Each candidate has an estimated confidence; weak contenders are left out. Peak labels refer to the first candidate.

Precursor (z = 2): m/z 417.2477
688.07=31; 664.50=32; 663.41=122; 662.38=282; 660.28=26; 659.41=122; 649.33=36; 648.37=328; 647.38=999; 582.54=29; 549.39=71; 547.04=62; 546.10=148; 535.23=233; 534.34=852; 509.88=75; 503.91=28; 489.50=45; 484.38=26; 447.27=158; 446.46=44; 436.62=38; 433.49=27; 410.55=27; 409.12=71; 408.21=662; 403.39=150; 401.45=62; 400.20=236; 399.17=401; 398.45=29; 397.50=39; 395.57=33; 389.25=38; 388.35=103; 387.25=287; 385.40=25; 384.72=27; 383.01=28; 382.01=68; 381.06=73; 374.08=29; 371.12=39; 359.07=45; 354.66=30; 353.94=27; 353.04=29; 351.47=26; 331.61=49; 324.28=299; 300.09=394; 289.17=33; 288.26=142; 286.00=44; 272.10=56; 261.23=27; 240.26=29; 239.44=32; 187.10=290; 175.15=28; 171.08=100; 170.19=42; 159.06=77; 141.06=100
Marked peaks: y1 +R at 175.15 | y2 +L at 288.26 | y3 +V at 387.25 | y4 +F at 534.34 | y5 +L at 647.38 | y5 2+ at 324.28 | b2 +GE at 187.10 | b3 +L at 300.09 | b4 +F at 447.27 | b6 +VL at 659.41 | a2 at 159.06 | a3 at 272.10 | parent-H2O 2+ at 408.21 | y3 M+1 at 388.35 | y4 M+1 at 535.23 | y5 M+1 at 648.37 | b6 M+1 at 660.28
Assignment: GELFVLR
Chance of being right: 99%
Mods: none; Chemical formula: C39H64N10O10; Theoretical neutral mass: 832.4807 Da; Precursor mass error: +0.2 ppm; Explained intensity: 62%; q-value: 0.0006; Protein: Large ribosomal subunit protein uL29c (KP509_34G037300, A0A8T2QKD3); Position in protein: 81-87; Order not fixed by the main ion series: G1-E2

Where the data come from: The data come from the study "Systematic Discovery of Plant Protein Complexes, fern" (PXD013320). The sample derives from Ceratopteris richardii. Experimental condition: run type: fraction series; material: frond extract; extract: native extract, size exclusion chromatography. Proteolytic enzyme: trypsin. MS instrument: Orbitrap Fusion. Fragment tolerance: 0.5 m/z.